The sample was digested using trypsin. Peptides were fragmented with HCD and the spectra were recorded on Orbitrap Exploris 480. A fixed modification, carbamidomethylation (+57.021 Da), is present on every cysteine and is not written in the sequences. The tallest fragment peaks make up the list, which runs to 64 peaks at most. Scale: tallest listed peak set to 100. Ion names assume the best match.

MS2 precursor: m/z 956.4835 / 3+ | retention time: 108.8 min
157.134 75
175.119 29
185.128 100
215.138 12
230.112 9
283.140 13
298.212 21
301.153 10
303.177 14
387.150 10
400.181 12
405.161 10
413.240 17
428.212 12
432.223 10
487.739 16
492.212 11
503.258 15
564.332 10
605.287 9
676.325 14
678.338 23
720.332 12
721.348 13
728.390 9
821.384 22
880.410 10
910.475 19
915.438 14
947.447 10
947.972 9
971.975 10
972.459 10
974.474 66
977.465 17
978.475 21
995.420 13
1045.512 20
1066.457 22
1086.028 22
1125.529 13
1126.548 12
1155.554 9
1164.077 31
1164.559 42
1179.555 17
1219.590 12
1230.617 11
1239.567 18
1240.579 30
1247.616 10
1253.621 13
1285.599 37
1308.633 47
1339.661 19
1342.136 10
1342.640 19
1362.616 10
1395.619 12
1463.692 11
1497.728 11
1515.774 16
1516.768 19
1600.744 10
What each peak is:
- y1, 175.119
- y2, 303.177
- y3, 432.223
- y4, 503.258
- y8, 974.474
- y8²⁺, 487.739
- y9, 1045.512
- y11, 1247.616
- y12, 1362.616
- y13, 1463.692
- y14, 1600.744
- y16²⁺, 915.438
- y17²⁺, 971.975
- y19²⁺, 1086.028
- y21²⁺, 1164.077
- y23²⁺, 1285.599
- y24²⁺, 1342.136
- b2, 185.128
- b3, 298.212
- b4, 413.240
- y8-CH4SO, 910.475
- y20-H2O²⁺, 1126.548
- y21-NH3²⁺, 1155.554
- y22-NH3²⁺, 1219.590
- y23-CH4SO²⁺, 1253.621
- a2, 157.134
- LT internal, 215.138
- TQ internal, 230.112
- DQGV internal, 400.181
- QVAE internal, 428.212
- y24²⁺ M+1, 1342.640
Shortlist:
  ALIDQGVDILTQHTDTTAPM[+15.9949]QVAEQR: 99%
Monoisotopic mass: 2866.4131 Da
Mass error: +5.4 ppm
Order taken from the database: A1-L2, G6-V7, D8-I9, T11-Q12, P19-V22